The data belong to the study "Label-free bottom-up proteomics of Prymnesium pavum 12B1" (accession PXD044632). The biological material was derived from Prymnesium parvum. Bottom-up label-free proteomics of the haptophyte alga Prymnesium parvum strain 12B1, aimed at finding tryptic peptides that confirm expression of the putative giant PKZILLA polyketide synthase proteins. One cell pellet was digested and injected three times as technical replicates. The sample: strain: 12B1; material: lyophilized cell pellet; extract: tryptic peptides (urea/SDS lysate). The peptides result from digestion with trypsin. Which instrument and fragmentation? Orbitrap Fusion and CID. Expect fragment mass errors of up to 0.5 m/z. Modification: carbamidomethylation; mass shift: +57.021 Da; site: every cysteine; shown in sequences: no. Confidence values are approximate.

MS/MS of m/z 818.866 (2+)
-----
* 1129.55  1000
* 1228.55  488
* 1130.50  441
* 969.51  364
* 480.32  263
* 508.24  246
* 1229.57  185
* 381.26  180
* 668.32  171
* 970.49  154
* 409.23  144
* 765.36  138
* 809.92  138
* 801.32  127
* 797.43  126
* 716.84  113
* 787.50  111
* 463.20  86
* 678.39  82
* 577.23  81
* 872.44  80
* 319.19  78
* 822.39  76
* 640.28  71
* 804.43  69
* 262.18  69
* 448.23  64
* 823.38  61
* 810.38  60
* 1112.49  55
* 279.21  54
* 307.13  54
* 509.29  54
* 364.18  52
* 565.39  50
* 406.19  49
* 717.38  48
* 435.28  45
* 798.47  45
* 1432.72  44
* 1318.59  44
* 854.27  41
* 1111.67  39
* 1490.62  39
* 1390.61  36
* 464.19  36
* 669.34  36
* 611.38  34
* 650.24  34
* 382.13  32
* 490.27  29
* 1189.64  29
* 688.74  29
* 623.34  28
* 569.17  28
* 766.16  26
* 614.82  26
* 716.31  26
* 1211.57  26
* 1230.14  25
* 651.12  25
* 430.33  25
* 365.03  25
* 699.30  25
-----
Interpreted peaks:
* 262.18 = b3
* 319.19 = y3
* 381.26 = a4
* 409.23 = b4
* 430.33 = y4-H2O
* 448.23 = y4
* 480.32 = a5
* 490.27 = b5-H2O
* 508.24 = b5
* 509.29 = b5 M+1
* 565.39 = y10(2+)
* 577.23 = y5
* 614.82 = y11(2+)
* 640.28 = a6
* 650.24 = b6-H2O
* 668.32 = b6
* 669.34 = b6 M+1
* 678.39 = y6
* 716.84 = y13(2+)
* 765.36 = y7
* 766.16 = y7 M+1
* 797.43 = b7-H2O
* 798.47 = b7-H2O M+1
* 804.43 = y8-H2O
* 809.92 = parent-H2O(2+)
* 822.39 = y8
* 872.44 = b8
* 969.51 = y9
* 970.49 = y9 M+1
* 1112.49 = y10-NH3
* 1129.55 = y10
* 1130.50 = y10 M+1
* 1189.64 = b11
* 1211.57 = y11-NH3
* 1228.55 = y11
* 1229.57 = y11 M+1
* 1318.59 = b12
* 1432.72 = y13
* 1490.62 = b14
Peptide call: GFGFVCFGSTEEATK (confidence 0.99)
Modified residues: only the fixed ones; Share of listed intensity explained: 82%; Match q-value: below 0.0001; From protein: Polyadenylate-binding protein (AB1Y20_007523, A0AB34IY51); Position in protein: 333-347